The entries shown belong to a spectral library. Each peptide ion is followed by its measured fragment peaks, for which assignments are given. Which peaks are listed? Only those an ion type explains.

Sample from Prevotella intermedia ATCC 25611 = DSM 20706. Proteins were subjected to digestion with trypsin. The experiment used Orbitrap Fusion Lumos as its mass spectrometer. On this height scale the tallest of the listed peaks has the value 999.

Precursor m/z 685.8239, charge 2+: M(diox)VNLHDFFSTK
- 110.07 <92> (immonium H)
- 120.08 <105> (immonium F)
- 129.10 <334> (y1-H2O+)
- 130.09 <143> (y1-NH3+)
- 136.04 <58> (a1+)
- 147.11 <252> (y1+)
- 230.15 <68> (y2-H2O+)
- 235.11 <999> (a2+)
- 248.16 <265> (y2+)
- 253.09 <76> (int HD)
- 263.11 <478> (b2+)
- 335.19 <229> (y3+)
- 377.15 <485> (b3+)
- 400.16 <94> (int HDF)
- 441.21 <125> (y7++)
- 480.22 <51> (int NLHD)
- 482.26 <106> (y4+)
- 490.23 <62> (b4+)
- 497.75 <46> (y8++)
- 547.23 <78> (int HDFF)
- 554.77 <138> (y9++)
- 599.30 <91> (a5+)
- 604.31 <41> (y10++)
- 604.81 <42> (y10++ M+1)
- 627.29 <150> (b5+)
- 629.33 <179> (y5+)
- 676.82 <58> (parent-H2O++)
- 677.31 <126> (parent-NH3++)
- 742.32 <263> (b6+)
- 744.36 <274> (y6+)
- 861.39 <70> (a7+)
- 863.40 <62> (y7-H2O+)
- 881.41 <508> (y7+)
- 889.39 <179> (b7+)
- 994.50 <142> (y8+)
- 1008.47 <40> (a8+)
- 1036.45 <165> (b8+)
- 1091.51 <43> (y9-NH3+)
- 1105.47 <104> (b9-H2O+)
- 1108.54 <197> (y9+)
- 1123.49 <46> (b9+)
Match confidence: fairly high